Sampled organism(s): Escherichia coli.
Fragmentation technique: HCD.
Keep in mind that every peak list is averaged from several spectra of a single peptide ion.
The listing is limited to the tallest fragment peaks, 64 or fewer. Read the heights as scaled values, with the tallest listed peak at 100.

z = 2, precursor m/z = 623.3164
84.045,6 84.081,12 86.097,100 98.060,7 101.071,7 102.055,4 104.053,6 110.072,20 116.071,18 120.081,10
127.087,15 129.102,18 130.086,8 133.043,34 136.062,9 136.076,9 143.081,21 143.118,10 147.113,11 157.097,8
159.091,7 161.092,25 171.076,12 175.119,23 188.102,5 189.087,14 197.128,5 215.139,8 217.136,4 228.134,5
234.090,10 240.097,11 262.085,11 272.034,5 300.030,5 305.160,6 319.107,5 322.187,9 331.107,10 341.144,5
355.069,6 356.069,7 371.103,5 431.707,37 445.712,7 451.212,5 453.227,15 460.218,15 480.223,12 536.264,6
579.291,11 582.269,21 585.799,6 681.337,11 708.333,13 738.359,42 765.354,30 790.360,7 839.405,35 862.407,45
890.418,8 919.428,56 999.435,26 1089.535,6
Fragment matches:
86.097  Imm-L/I
919.428  y8
133.043  Imm-C(cam)
765.354  y6
175.119  y1
129.102  a2
460.218  y8++
157.097  b2
536.264  y10-H2O++
1089.535  y10
228.134  int GIG
451.212  y8-H2O++
Peptide call: VGIGPGSVC(cam)TT(ac)R
Match confidence: 90%
Modified residues: carbamidomethylation on C9 and acetylation on T11
Calculated mass: 1244.6183 Da
Share of listed intensity explained: 32%
Cleavages seen: 4 of 11
From protein: GMP reductase (guaC, P60560)
Protein's organism: Escherichia coli
Residues the ladder does not order: V1-G2, I3-G4, P5-G6, S7-T11